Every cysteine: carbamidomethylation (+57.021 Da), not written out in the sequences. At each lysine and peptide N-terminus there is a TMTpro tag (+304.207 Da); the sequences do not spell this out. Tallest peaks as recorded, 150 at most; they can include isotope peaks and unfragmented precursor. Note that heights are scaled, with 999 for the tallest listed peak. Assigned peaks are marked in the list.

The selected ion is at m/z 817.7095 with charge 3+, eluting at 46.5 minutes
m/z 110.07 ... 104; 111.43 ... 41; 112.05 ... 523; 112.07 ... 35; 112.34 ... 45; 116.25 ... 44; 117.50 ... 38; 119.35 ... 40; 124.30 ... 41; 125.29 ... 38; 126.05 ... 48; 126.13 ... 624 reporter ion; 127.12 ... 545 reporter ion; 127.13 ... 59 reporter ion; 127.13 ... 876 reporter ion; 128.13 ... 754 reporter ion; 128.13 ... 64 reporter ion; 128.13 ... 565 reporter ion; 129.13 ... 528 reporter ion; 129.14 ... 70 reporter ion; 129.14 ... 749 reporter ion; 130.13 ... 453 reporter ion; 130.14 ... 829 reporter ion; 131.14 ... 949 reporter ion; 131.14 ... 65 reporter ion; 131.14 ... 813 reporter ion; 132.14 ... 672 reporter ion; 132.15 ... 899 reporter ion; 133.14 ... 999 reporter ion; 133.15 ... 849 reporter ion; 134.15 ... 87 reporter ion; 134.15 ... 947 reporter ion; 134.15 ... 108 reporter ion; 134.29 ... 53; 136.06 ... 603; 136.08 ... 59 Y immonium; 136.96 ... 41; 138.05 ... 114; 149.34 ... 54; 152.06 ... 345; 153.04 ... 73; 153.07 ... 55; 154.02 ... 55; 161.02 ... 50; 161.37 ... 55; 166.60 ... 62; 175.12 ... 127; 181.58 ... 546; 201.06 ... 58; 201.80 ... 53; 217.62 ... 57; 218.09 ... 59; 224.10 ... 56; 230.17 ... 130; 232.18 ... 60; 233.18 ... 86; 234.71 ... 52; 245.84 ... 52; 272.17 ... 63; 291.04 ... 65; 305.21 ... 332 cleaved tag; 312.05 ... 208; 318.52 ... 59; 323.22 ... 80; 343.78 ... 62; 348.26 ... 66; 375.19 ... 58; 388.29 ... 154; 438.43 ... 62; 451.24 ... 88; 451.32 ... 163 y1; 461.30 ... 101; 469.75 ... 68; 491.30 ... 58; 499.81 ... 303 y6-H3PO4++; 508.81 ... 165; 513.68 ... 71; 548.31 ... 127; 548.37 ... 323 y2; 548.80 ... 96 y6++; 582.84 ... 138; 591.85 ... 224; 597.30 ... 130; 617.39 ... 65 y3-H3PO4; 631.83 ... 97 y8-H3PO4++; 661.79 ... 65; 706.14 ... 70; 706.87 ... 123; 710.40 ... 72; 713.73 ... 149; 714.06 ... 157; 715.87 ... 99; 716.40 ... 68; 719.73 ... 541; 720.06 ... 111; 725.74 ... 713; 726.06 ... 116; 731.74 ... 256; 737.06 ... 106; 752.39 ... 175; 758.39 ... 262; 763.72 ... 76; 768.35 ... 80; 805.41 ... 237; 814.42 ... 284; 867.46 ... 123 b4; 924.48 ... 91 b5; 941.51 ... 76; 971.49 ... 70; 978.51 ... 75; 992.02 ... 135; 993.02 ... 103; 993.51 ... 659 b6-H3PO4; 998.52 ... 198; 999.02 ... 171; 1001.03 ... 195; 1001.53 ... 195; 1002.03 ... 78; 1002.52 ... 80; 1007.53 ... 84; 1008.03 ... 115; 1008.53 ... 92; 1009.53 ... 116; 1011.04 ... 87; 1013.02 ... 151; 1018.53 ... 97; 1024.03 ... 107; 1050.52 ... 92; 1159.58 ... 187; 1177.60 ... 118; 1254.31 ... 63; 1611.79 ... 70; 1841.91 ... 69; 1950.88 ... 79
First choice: YRNEGS(+79.97)PS(+79.97)PRQS(+79.97)PK
Assignment confidence: fairly confident
Mods: phosphorylation on S6, phosphorylation on S8 and phosphorylation on S12; Formula: C83[13C]14H160N25[15N]4O38P3; Calculated mass: 2450.1043 Da; Explained intensity: 54%; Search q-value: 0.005

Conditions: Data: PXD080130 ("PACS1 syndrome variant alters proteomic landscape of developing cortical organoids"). Sample origin: Homo sapiens. The sample: material: cortical organoids. Protein cleavage by trypsin. The instrument was Orbitrap Fusion Lumos, and the fragmentation method was HCD.